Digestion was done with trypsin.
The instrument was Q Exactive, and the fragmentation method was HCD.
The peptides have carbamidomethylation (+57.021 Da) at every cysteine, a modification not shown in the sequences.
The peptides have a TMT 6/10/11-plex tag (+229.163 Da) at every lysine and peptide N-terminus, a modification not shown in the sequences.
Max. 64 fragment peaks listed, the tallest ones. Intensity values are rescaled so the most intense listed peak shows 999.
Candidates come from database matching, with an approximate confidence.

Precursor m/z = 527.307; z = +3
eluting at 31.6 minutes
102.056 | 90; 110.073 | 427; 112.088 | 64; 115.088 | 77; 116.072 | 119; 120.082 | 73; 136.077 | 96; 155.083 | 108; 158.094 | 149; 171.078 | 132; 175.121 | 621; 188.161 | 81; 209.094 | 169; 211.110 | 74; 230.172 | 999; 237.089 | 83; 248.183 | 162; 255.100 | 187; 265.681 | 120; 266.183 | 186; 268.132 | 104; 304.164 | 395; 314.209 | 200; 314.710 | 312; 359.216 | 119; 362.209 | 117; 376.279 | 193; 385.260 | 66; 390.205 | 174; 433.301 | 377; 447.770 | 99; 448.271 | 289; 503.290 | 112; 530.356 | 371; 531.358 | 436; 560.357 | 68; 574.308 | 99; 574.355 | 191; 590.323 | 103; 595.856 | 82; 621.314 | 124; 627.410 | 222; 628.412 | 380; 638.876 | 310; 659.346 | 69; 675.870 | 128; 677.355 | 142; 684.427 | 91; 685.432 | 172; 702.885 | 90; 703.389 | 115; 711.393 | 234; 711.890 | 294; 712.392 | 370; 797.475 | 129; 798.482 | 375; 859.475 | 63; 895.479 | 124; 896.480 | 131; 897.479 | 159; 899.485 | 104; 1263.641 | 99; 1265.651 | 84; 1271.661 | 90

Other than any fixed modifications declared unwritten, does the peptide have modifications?
Modifications to report: none.

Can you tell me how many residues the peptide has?
The peptide is 9 residues long.

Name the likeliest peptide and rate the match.
  CLSSLKEER (prob. 99%)

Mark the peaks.
* 102.056 = imm E
* 112.088 = imm R-NH3
* 158.094 = y1-NH3
* 175.121 = y1
* 230.172 = cleaved tag
* 304.164 = y2
* 362.209 = a1
* 390.205 = b1
* 503.290 = b2
* 574.355 = b6++
* 590.323 = b3
* 595.856 = y8++
* 638.876 = b7++
* 659.346 = b4-H2O
* 677.355 = b4

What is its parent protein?
6-phosphogluconate dehydrogenase, decarboxylating (Pgd, Q9DCD0, Mus musculus), residues 289 to 297.

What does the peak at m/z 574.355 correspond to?
m/z 574.355 is assigned as b6++, that is, the first 6 residues (CLSSLK), charge 2+.

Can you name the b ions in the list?
b1, b2, b3, b4, b6 and b7.